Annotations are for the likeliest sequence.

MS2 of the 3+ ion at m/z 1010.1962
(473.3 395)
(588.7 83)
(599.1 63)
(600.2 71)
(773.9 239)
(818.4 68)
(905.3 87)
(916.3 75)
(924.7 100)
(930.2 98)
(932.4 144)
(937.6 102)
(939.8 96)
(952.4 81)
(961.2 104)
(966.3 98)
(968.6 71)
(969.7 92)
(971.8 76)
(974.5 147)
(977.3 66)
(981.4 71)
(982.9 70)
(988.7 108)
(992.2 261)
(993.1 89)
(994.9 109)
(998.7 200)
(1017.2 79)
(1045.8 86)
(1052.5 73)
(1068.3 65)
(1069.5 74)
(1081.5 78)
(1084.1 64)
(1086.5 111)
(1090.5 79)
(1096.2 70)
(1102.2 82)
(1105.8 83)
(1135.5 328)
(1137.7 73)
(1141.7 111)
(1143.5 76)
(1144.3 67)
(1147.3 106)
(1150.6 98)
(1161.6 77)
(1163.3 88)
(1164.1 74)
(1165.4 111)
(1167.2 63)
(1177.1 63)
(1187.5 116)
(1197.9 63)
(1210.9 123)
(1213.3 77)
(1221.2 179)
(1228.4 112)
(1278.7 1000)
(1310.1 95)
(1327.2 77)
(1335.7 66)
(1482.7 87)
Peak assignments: y2+ 473.3, y5+ 818.4, y6+ 905.3, y8+ 1165.4, y11+ 1482.7, y15++ 939.8, y16++ 968.6, y18++ 1052.5, b9+ 1150.6, b13++ 773.9, b16++ 932.4, b21++ 1221.2, y9+ or b22++ 1278.7
Assignment: [TMT6plex]-ERIPEAPAGPPSDFGLFLSDDDPK[TMT6plex]
Estimated probability: 99%
Elemental formula: C131[13C]8H212N30[15N]2O43
Calculated monoisotopic mass: 3027.5595 Da
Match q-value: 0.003
From protein: Talin-1 (TLN1, Q9Y490)
Residues: 34-57
Taxon: Homo sapiens
Neutral mass: 3027.567 Da

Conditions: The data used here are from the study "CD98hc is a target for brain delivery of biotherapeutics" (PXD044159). The sample was sourced from Homo sapiens. Digestion enzyme: trypsin. Spectra were acquired by CID fragmentation; the instrument was Orbitrap Fusion. The fragment scans are low resolution (about ±0.5 m/z).